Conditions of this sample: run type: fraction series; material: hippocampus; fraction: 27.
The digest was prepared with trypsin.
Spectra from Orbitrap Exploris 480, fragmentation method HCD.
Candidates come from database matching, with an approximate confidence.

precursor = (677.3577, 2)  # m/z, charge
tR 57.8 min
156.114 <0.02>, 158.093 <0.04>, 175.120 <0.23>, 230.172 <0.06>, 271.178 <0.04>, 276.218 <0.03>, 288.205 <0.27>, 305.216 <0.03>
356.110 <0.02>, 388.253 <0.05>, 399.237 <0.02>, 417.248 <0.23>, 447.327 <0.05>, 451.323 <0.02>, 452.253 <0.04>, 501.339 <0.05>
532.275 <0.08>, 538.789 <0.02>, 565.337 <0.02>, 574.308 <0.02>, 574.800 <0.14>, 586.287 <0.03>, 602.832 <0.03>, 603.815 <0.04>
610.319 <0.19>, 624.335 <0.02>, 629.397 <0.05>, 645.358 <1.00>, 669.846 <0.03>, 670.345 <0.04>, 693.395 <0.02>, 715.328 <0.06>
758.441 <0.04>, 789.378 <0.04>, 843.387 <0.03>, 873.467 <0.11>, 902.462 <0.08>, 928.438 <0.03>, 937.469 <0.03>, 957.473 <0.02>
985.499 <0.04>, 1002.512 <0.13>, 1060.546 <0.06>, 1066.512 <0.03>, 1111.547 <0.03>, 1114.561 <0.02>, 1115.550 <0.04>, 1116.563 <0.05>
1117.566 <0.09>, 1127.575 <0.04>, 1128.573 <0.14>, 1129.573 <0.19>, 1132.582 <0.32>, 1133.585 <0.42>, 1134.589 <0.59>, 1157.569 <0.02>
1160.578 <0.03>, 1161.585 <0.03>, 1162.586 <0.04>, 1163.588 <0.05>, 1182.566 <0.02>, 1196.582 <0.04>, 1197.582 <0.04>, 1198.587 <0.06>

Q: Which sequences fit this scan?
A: (+304.21)-M(+15.99)LQEDELR - confident, 99%

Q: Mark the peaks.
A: 645.358 -> p-CH4SO(2+); 288.205 -> y2; 417.248 -> y3; 175.120 -> y1; 1002.512 -> b6-CH4SO; 873.467 -> b5-CH4SO; 532.275 -> y4; 902.462 -> y7; 629.397 -> b3-CH4SO; 501.339 -> b2-CH4SO; 1163.588 -> b7-H2O iso2; 271.178 -> y2-NH3; 452.253 -> b1; 158.093 -> y1-NH3; 1162.586 -> b7-H2O iso1; 758.441 -> b4-CH4SO; 789.378 -> y6; 1161.585 -> b7-H2O; 937.469 -> b5; 1066.512 -> b6; 305.216 -> intact tag; 565.337 -> b2; 693.395 -> b3; 399.237 -> y3-H2O

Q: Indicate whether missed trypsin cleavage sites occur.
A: None were missed.

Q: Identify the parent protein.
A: ADP-ribosylation factor 5 (Arf5, P84084), residues 110 to 117.

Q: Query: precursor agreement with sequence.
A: The expected m/z is 677.3538, making the error +5.8 ppm.